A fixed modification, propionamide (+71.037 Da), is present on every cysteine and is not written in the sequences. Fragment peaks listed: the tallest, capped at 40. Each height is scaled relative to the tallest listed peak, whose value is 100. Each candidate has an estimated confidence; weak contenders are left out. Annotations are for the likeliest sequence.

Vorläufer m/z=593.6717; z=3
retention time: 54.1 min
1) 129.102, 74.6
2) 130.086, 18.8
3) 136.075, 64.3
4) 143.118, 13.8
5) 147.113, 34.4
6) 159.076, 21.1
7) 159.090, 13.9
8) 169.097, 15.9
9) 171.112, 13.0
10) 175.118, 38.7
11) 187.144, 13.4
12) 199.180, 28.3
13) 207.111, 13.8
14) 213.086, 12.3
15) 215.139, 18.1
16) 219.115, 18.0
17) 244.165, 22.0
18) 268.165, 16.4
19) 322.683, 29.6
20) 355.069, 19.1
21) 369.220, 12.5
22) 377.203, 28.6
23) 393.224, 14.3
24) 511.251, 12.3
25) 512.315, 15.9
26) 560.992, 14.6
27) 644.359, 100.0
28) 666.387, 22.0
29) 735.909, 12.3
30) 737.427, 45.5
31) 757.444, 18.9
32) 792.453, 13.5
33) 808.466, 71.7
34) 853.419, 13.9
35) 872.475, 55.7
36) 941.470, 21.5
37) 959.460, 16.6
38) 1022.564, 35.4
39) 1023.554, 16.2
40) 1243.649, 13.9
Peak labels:
147.113,y1 +K
377.203,y3 +SE[+14.0157]
644.359,y6 +PAV
322.683,y6++
757.444,y7 +L
872.475,y8 +D
512.315,b5
666.387,b7 +PG
737.427,b8 +A
369.220,b8++
808.466,b9 +A
1022.564,b11 +VD
129.102,y1-H2O
130.086,y1-NH3
169.097,b2-NH3
268.165,b3-NH3
143.118,internal AV-CO
171.112,internal AV
511.251,internal PGAAVD
Match: KGVNLPGAAVDLPAVSE[+14.0157]K - 0.90
PTMs: methylation on E17 | Formula: C79H135N21O25 | Theoretical neutral mass: 1777.9938 Da | Mass error: -0.3 ppm | Precursor neutral mass: 1777.993 Da | Order not fixed by the main ion series: K1-L5, P6-G7, P13-V15, S16-E17

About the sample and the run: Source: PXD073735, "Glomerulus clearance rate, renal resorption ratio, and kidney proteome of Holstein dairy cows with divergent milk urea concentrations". Material from Bos taurus was analysed. The sample: strain: German Holstein; material: kidney cortex and medulla; medium: total mixed ration, 15% crude protein. Cleaved with trypsin. Data were collected on Q Exactive HF.